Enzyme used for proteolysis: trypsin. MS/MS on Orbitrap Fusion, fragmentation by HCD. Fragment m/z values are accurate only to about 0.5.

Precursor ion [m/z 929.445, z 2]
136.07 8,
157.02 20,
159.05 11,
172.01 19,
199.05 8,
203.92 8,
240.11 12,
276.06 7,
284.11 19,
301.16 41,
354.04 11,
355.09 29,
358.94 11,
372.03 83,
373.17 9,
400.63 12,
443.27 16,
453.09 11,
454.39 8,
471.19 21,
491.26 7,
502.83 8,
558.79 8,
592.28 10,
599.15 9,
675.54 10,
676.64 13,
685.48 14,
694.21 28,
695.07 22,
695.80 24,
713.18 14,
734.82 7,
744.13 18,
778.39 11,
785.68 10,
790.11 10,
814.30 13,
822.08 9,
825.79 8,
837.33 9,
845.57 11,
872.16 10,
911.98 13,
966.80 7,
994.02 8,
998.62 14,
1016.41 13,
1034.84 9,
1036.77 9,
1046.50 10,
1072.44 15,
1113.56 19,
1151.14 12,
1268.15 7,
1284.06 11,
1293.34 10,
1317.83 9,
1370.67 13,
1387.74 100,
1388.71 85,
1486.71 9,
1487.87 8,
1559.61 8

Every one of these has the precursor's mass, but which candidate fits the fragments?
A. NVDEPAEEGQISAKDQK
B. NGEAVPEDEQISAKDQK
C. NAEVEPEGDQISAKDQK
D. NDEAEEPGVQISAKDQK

B, peptide NGEAVPEDEQISAKDQK. Counting the matched b and y ions gives 3 for A, 12 for B, 4 for C and 7 for D.

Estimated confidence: confident
Annotation:
172.01 → b2
284.11 → b3-NH3
301.16 → b3
354.04 → b4-H2O
355.09 → b4-NH3
372.03 → b4
373.17 → b4 isotope
443.27 → a5
453.09 → b5-H2O
454.39 → b5-NH3
471.19 → b5
744.13 → y13^2+
1046.50 → y9
1370.67 → y12-NH3
1387.74 → y12
1388.71 → y12 isotope
1486.71 → y13
1487.87 → y13 isotope